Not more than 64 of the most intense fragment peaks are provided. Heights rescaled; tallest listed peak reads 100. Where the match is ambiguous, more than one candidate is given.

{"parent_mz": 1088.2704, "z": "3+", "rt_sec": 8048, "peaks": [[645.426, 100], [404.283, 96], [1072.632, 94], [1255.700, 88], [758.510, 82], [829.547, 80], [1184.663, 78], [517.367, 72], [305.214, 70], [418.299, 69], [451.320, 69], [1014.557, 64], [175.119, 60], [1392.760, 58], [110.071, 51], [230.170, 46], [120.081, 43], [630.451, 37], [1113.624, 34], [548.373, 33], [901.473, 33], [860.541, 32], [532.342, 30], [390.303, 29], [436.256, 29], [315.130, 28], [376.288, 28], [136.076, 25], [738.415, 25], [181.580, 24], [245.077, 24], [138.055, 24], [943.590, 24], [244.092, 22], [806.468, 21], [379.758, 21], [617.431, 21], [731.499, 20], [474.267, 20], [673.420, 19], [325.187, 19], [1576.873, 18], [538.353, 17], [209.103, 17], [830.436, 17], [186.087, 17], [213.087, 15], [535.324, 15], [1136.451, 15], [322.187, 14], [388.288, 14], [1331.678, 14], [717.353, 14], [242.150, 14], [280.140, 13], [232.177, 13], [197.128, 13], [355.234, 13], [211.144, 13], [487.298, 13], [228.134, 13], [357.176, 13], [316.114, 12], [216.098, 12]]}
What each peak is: 175.119 [y1 +R]; 474.267 [y4 +AID]; 717.353 [y6 +NE]; 830.436 [y7 +I]; 901.473 [y8 +A]; 1014.557 [y9 +I]; 1113.624 [y10 +V]; 1184.663 [y11 +A]; 1255.700 [y12 +A]; 1392.760 [y13 +H]; 1576.873 [y15 +AL]; 418.299 [b1 +[+304.2071]-I]; 532.342 [b3 +GG]; 645.426 [b4 +I]; 758.510 [b5 +L]; 829.547 [b6 +A]; 943.590 [b7 +N]; 1072.632 [b8 +E]; 390.303 [a1]; 617.431 [a4]; 186.087 [internal AN]; 209.103 [internal HA]; 216.098 [internal NE-CO]; 228.134 [internal IN]; 242.150 [internal AAV]; 244.092 [internal NE]; 245.077 [internal DE]; 280.140 [internal HAA]; 315.130 [internal ANE]; 316.114 [internal DEA]; 322.187 [internal ALH]; 355.234 [internal GILA]; 357.176 [internal NEL]; 110.071 [Imm-H]; 305.214 [cleaved tag]
Suggested sequence: [+304.2071]-IGGILANELSVDEAALHAAVIAINEAIDR
Estimated probability: 0.99
Modifications: a TMTpro tag on the N-terminus | Calculated monoisotopic mass: 3261.7893 Da | Mass error: +0.0 ppm | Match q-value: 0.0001 | Measured neutral mass: 3261.789 Da | Stretches of unproven order: L9-A14, A15-L16, N24-E25, A26-D28

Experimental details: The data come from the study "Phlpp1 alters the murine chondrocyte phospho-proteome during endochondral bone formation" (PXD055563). Organism: Mus musculus. Proteins were proteolysed with trypsin. MS instrument: Orbitrap Fusion Lumos.